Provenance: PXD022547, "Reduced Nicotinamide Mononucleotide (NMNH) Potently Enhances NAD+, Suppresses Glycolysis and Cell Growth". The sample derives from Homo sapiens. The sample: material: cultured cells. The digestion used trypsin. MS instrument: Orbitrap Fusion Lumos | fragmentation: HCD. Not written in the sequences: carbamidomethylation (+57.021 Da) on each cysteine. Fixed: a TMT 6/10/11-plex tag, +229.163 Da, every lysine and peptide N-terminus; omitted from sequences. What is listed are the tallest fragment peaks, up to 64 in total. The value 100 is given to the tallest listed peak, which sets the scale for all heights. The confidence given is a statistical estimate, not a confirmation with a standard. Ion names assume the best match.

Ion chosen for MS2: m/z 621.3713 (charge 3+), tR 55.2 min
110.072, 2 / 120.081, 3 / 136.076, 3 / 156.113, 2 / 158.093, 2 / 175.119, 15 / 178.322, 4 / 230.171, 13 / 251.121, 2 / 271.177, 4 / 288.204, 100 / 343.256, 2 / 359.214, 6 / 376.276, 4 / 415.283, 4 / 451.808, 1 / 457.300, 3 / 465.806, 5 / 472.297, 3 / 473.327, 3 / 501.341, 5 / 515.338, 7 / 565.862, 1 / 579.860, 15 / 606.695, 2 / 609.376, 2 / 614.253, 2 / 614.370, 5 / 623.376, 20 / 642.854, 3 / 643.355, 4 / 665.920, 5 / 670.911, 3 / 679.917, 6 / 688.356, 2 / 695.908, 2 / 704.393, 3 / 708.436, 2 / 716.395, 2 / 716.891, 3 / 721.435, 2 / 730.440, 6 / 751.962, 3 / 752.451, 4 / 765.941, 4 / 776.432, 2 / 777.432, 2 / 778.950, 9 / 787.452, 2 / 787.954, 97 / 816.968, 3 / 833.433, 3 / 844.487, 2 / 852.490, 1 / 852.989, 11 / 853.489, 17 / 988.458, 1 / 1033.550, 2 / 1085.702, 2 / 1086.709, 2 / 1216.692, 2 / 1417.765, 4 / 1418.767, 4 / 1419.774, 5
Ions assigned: y1 (175.119), y2 (288.204), y6 (704.393), y7 (833.433), y9 (1033.550), y10++ (695.908), y11++ (752.451), b1 (359.214), b2 (472.297), b3++ (415.283), b4++ (465.806), b5++ (515.338), b6++ (579.860), b7++ (623.376), b8++ (679.917), b9++ (730.440), b10++ (787.954), b11++ (844.487), y1-NH3 (158.093), y2-NH3 (271.177), b7-H2O++ (614.370), b8-H2O++ (670.911), b9-H2O++ (721.435), b10-H2O++ (778.950), whole tag (230.171)
ID: EIKTVESITDIR (confidence 99%)
Mods: only the fixed ones
Formula: C76[13C]8H146N18[15N]2O26
Calculated mass: 1861.0926 Da
Mass error: -0.3 ppm
Share of listed intensity explained: 73%
Backbone bonds with an ion: 11 of 11
Protein's organism: Homo sapiens
Measured neutral mass: 1861.092 Da